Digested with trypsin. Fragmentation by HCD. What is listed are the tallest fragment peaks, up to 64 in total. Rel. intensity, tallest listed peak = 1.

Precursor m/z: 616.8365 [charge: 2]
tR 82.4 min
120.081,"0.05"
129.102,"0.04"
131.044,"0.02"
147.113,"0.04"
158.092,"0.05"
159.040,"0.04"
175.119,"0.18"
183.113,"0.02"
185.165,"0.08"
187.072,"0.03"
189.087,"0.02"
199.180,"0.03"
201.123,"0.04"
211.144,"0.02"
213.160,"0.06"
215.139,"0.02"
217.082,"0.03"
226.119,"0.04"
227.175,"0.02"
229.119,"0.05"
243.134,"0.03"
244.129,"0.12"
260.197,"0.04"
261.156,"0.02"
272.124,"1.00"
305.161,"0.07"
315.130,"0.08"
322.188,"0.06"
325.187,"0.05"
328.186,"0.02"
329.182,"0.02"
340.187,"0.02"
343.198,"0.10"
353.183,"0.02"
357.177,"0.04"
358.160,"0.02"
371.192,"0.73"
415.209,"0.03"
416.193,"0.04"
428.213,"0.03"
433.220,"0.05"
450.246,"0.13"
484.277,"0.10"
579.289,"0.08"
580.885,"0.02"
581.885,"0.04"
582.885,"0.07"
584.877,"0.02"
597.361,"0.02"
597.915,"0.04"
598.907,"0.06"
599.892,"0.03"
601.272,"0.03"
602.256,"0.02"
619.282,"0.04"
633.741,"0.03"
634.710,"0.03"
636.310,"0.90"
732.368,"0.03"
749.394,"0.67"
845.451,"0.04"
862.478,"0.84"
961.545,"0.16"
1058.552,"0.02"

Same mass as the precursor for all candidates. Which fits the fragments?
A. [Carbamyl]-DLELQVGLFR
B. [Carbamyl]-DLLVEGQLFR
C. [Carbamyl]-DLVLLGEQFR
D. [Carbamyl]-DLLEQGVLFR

Best fit: C

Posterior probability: 99%
Peak annotations:
  175.119 y1
  322.188 y2
  450.246 y3
  579.289 y4
  636.310 y5
  749.394 y6
  862.478 y7
  961.545 y8
  159.040 b1
  272.124 b2
  371.192 b3
  484.277 b4
  597.361 b5
  1058.552 b9
  158.092 y1-NH3
  305.161 y2-NH3
  433.220 y3-NH3
  619.282 y5-NH3
  732.368 y6-NH3
  845.451 y7-NH3
  353.183 b3-H2O
  131.044 a1
  244.129 a2
  343.198 a3
  185.165 internal-LV-CO
  187.072 internal-GE
  199.180 internal-LL-CO
  213.160 internal-LV
  227.175 internal-LL
  315.130 internal-GEQ
  428.213 internal-LGEQ
  120.081 imm(F)